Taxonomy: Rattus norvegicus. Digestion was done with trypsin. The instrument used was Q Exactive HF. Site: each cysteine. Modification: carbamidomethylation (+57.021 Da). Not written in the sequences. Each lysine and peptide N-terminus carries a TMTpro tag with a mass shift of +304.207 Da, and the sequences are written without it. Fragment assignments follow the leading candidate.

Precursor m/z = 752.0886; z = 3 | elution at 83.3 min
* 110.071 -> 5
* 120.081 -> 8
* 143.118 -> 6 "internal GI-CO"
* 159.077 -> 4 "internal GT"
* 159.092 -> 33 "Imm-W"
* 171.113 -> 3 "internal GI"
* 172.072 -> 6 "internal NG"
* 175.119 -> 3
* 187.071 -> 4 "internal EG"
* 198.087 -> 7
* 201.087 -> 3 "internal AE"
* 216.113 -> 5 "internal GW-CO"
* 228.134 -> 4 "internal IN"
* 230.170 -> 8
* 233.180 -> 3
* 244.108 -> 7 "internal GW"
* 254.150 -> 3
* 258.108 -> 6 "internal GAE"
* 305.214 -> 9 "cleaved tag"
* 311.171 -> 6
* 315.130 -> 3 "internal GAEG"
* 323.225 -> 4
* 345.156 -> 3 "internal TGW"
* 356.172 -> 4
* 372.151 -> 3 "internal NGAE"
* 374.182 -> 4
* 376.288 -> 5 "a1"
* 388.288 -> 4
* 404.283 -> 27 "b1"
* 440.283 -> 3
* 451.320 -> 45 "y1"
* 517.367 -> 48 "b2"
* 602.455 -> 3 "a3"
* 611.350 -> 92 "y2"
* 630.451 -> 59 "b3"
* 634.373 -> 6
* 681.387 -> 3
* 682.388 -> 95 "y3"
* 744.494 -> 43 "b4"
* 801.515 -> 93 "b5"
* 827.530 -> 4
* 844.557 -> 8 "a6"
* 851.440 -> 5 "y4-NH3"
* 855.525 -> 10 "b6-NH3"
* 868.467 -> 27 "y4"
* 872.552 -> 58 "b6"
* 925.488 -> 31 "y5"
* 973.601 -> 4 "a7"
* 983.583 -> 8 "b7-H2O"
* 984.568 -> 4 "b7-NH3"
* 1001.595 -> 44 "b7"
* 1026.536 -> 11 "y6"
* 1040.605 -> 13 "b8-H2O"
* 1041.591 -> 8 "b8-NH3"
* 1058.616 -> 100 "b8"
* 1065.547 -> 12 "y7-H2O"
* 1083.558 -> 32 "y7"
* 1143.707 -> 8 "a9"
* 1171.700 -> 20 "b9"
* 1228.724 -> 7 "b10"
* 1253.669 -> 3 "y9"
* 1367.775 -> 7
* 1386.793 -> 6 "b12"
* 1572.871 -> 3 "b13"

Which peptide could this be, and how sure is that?
VLINGAEGIGTGWACK (0.99)

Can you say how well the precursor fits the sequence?
By calculation the m/z is 752.0885, which means an error of +0.1 ppm.

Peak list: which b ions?
b1, b2, b3, b4, b5, b6, b7, b8, b9, b10, b12 and b13.